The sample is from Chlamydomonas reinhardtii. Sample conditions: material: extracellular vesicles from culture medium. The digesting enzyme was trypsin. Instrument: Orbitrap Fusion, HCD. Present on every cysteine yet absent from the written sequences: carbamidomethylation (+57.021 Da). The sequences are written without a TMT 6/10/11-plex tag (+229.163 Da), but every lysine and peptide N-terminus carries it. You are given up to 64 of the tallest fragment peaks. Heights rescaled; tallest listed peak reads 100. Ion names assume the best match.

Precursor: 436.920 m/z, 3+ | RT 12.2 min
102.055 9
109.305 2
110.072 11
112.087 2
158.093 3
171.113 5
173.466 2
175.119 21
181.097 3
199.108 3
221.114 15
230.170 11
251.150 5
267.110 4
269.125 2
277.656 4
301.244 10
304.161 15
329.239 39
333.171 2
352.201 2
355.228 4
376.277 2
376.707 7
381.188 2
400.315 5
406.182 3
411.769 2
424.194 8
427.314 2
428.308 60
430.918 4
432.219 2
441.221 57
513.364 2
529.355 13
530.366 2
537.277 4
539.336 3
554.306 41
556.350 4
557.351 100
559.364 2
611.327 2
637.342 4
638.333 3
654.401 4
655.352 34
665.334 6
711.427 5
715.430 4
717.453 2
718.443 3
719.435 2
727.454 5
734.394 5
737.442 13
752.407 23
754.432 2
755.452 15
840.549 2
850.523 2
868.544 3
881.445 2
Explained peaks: 175.119 y(1) +R | 304.161 y(2) +E | 441.221 y(3) +H | 221.114 y(3)²⁺ | 554.306 y(4) +L | 277.656 y(4)²⁺ | 655.352 y(5) +T | 752.407 y(6) +P | 376.707 y(6)²⁺ | 881.445 y(7) +E | 329.239 b(1) +V | 428.308 b(2) +V | 557.351 b(3) +E | 654.401 b(4) +P | 755.452 b(5) +T | 868.544 b(6) +L | 158.093 y(1)-NH3 | 424.194 y(3)-NH3 | 537.277 y(4)-NH3 | 637.342 y(5)-H2O | 638.333 y(5)-NH3 | 734.394 y(6)-H2O | 432.219 y(7)-H2O²⁺ | 539.336 b(3)-H2O | 737.442 b(5)-H2O | 850.523 b(6)-H2O | 301.244 a(1) | 400.315 a(2) | 529.355 a(3) | 727.454 a(5) | 430.918 parent-H2O³⁺ | 171.113 int(PT-CO) | 181.097 int(PT-H2O) | 199.108 int(PT) | 251.150 int(LH) | 267.110 int(HE) | 352.201 int(TLH) | 102.055 imm. E | 110.072 imm. H | 112.087 imm. R-NH3 | 230.170 intact tag
First choice: VVEPTLHER 99%
Chemical formula: C55[13C]4H98N15[15N]O17 | Matched intensity: 91% | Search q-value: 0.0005 | Observed mass: 1307.738 Da | Order not fixed by the main ion series: none